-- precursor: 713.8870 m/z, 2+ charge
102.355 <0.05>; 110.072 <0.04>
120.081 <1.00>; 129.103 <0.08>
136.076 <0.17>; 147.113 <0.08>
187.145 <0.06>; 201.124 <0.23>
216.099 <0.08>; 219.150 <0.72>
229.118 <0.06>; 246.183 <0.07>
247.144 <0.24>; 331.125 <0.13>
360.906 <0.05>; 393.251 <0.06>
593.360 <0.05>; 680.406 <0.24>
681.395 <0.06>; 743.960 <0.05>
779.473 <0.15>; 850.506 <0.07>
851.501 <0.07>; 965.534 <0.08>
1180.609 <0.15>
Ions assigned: 120.081 imm(F) | 129.103 y1-H2O | 147.113 y1 | 201.124 int. VT | 216.099 int. TN | 219.150 a2 | 246.183 y2 | 247.144 b2 | 331.125 int. TND | 393.251 y3 | 593.360 y5 | 680.406 y6 | 779.473 y7 | 850.506 y8 | 851.501 y8 isotope | 965.534 y9 | 1180.609 y11
Candidate sequences:
* FVTNDAVSSLFVK (confidence 99%)
Mods: none; Formula: C66H103N15O20; Theoretical neutral mass: 1425.7504 Da; Error: +6.3 ppm; Share of listed intensity explained: 87%; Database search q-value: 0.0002; From protein: phosphoenolpyruvate carboxykinase (ATP) (DDB_G0290857, Q54FH4); Position in protein: 187-199; Species: Dictyostelium discoideum; Stretches of unproven order: F1-V2, T3-N4, S9-L10

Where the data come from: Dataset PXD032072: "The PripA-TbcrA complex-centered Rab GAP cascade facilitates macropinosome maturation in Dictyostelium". The sample was sourced from Dictyostelium discoideum. The study identifies the PripA-TbcrA complex acting as a Rab GAP cascade during macropinosome maturation in Dictyostelium. Proteins bound to PripA-GFP were pulled down with anti-GFP beads, separated by SDS-PAGE, and each lane was cut into three slices for LC-MS/MS. Digest: trypsin. MS/MS on Q Exactive, fragmentation by HCD.